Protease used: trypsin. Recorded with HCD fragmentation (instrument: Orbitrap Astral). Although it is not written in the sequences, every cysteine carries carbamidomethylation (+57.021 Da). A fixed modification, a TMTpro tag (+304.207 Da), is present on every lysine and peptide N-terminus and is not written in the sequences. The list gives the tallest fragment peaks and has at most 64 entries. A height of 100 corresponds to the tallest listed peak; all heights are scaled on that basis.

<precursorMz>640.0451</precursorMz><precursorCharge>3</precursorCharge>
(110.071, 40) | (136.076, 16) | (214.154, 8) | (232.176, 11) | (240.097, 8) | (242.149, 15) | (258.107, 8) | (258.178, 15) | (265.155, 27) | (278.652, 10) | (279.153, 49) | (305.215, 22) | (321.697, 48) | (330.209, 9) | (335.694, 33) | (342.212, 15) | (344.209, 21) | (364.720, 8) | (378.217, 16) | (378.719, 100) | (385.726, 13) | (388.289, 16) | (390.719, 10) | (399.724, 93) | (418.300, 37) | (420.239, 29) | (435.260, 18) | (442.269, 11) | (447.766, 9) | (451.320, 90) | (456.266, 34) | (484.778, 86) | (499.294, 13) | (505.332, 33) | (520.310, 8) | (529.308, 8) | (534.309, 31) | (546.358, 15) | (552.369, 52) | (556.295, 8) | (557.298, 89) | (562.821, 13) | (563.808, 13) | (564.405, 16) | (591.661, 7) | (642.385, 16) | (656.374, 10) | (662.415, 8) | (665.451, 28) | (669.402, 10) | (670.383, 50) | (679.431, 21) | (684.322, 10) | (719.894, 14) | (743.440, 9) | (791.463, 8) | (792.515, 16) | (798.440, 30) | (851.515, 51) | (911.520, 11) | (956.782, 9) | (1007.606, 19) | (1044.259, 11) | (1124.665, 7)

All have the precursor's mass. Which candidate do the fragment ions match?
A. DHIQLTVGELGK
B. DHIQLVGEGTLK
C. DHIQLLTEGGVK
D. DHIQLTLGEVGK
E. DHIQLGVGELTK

The answer is E.

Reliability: 0.99
Labelled peaks: [(110.07, "imm. H"), (214.15, "internal IQ-28"), (242.15, "internal IQ"), (279.15, "b2^2"), (305.22, "tag ion"), (335.69, "b3^2"), (390.72, "b4-18^2"), (399.72, "b4^2"), (420.24, "b1"), (451.32, "y1"), (456.27, "b5^2"), (484.78, "b6^2"), (529.31, "a2"), (534.31, "b7^2"), (552.37, "y2"), (557.30, "b2"), (562.82, "b8^2"), (642.39, "a3"), (665.45, "y3"), (670.38, "b3"), (798.44, "b4"), (851.52, "y5"), (911.52, "b5"), (1007.61, "y7")]